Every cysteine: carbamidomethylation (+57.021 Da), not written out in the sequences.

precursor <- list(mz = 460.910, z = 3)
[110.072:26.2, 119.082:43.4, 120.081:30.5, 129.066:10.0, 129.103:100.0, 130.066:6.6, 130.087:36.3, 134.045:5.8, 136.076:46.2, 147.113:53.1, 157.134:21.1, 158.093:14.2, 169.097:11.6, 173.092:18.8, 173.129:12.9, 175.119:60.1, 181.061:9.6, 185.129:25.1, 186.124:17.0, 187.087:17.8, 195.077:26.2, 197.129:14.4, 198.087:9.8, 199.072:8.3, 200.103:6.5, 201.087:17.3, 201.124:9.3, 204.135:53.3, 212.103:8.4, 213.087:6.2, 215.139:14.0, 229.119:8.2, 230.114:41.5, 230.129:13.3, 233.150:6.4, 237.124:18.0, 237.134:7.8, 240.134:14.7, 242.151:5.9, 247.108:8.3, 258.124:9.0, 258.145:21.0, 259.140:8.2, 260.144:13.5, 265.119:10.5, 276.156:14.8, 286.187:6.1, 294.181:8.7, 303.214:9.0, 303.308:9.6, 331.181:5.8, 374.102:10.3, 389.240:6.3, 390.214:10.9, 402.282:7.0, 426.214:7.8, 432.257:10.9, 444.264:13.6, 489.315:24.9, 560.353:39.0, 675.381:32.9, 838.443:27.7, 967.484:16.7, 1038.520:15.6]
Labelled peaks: {"175.119": "y1+", "303.214": "y2+", "402.282": "y3+", "489.315": "y4+", "560.353": "y5+", "675.381": "y6+", "838.443": "y7+", "967.484": "y8+", "1038.520": "y9+", "230.114": "b2+", "158.093": "y1-NH3+", "286.187": "y2-NH3+", "212.103": "b2-H2O+", "213.087": "b2-NH3+", "240.134": "int(ASV-H2O)", "258.145": "int(ASV)", "136.076": "imm Y"}
Proposed peptide: TQIAEYDASVKR
How sure: confident, 99%
Calculated monoisotopic mass: 1379.7045 Da
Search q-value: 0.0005
Source protein: Centriole and centriolar satellite protein OFD1 (Ofd1, Q80Z25)
Position in protein: 523-534
Order not fixed by the main ion series: T1-Q2

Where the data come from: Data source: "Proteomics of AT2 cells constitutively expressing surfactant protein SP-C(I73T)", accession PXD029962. The material is from Mus musculus. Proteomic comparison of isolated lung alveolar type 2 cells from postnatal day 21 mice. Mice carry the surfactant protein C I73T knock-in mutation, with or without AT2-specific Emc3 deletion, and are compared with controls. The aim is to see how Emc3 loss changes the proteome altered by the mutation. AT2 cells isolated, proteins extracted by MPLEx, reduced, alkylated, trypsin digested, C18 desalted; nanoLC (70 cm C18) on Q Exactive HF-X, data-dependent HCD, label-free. Cleaved with trypsin. MS/MS fragmentation: HCD.